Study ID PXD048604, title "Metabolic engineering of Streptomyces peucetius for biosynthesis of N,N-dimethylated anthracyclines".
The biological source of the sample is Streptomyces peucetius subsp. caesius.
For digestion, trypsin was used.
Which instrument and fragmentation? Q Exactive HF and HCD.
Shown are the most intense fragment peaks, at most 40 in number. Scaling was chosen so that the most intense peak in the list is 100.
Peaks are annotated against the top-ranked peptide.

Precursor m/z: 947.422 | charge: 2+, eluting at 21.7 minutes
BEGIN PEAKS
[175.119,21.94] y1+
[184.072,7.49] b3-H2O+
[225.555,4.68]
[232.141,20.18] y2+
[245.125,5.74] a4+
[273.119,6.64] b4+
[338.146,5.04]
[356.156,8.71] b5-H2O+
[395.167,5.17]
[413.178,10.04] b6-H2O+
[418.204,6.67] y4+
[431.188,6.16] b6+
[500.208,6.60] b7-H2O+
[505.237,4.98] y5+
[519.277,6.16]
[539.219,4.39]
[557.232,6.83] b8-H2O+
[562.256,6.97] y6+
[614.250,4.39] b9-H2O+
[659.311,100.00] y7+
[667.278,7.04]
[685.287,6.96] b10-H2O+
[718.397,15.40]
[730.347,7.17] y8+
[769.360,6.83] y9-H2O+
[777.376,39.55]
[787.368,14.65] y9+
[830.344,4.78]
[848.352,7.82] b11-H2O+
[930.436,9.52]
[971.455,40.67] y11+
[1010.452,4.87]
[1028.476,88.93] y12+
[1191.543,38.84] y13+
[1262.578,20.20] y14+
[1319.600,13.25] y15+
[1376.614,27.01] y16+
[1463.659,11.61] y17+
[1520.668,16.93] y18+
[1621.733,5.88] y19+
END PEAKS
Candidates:
- GSGATGSGGAYGPSGAPGSGEGR (prob. 0.99)
Chemical formula: C75H116N26O32
Monoisotopic mass: 1892.8249 Da
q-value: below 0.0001
Neutral mass: 1892.829 Da
Residues the ladder does not order: G1-A4, P13-S14, G20-E21